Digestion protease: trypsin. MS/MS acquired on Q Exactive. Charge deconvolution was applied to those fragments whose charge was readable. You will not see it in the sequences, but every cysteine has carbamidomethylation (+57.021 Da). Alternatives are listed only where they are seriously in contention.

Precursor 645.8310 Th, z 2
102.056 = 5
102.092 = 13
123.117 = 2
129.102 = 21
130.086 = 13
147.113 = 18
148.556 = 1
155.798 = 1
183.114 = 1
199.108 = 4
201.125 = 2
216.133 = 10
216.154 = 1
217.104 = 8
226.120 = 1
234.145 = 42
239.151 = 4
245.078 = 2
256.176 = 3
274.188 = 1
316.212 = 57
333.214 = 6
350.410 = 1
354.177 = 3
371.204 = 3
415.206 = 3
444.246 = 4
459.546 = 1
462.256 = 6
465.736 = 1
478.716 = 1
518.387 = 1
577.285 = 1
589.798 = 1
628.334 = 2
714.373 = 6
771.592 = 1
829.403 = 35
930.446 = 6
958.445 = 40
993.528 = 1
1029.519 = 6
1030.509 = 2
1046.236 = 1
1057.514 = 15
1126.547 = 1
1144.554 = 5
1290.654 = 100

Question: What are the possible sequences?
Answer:
1) VRDLTEDEVSK	99%

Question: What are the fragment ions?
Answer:
imm. E: 102.06
y1-H2O: 129.10
y1-NH3: 130.09
y1: 147.11
y2-H2O: 216.13
y2: 234.15
b2-NH3: 239.15
int ED: 245.08
b2: 256.18
y3: 333.21
b3-NH3: 354.18
b3: 371.20
b7++: 415.21
y4-H2O: 444.25
y4: 462.26
y5: 577.29
b6: 714.37
b7: 829.40
a8: 930.45
b8: 958.45
a9: 1029.52
b9: 1057.51
b10-H2O: 1126.55
b10: 1144.55
prec: 1290.65

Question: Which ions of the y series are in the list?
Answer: y1, y2, y3, y4 and y5.

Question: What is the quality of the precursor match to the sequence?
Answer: Expected m/z 645.8304; deviation +0.9 ppm.

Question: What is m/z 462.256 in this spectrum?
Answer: The peak at m/z 462.256 belongs to y4, i.e. the last 4 residues (EVSK), charge 1+.

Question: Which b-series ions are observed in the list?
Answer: b2, b3, b6, b7, b8, b9 and b10.